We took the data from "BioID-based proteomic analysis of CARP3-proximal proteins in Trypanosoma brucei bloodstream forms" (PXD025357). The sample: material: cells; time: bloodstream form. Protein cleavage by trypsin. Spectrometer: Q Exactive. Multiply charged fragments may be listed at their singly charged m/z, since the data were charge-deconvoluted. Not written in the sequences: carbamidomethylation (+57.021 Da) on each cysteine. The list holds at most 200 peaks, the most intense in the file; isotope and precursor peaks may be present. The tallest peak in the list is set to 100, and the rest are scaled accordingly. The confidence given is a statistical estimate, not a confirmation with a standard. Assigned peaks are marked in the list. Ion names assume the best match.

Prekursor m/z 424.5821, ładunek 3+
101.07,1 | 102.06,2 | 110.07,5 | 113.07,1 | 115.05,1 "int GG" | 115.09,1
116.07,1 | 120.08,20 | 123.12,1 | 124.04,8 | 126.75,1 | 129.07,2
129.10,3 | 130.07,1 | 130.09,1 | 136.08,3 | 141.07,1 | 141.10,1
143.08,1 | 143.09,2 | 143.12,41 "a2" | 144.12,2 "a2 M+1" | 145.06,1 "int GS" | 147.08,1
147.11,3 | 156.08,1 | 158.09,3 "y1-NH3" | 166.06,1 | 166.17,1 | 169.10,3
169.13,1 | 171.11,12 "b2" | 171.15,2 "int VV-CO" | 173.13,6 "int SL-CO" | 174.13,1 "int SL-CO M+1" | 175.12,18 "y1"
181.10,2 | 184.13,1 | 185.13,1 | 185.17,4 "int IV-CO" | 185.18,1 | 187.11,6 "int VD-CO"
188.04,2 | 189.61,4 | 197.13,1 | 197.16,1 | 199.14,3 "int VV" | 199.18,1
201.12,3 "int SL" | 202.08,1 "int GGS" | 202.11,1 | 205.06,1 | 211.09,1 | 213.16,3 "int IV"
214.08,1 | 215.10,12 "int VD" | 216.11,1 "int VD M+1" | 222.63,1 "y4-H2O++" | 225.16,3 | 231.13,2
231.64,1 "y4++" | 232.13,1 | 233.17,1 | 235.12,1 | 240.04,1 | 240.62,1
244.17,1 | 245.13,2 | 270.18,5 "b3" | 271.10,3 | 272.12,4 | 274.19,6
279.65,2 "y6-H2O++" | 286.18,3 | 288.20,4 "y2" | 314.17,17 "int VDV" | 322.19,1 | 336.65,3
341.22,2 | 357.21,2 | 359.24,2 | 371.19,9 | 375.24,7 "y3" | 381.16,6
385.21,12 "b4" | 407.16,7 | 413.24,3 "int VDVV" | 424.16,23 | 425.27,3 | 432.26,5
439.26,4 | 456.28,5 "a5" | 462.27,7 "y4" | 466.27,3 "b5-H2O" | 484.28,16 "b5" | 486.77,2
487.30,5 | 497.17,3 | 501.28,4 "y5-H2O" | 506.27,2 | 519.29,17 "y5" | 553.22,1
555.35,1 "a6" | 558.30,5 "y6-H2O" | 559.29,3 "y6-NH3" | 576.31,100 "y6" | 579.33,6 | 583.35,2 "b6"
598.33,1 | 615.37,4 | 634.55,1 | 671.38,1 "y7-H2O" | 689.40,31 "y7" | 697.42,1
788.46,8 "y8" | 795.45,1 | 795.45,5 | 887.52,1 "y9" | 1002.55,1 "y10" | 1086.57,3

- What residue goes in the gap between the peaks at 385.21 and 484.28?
  Gap 99.07: valine (V), residue mass 99.07.

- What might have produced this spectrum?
  GIVDVVIGGSSLR [0.99]

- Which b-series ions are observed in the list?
  b2, b3, b4, b5 and b6.

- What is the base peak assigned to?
  The peak at m/z 576.31 is the ion y6, which here means the last 6 residues (GGSSLR), charge 1+.

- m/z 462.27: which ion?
  mz=462.27; ion=y4; description=the last 4 residues (SSLR), charge 1+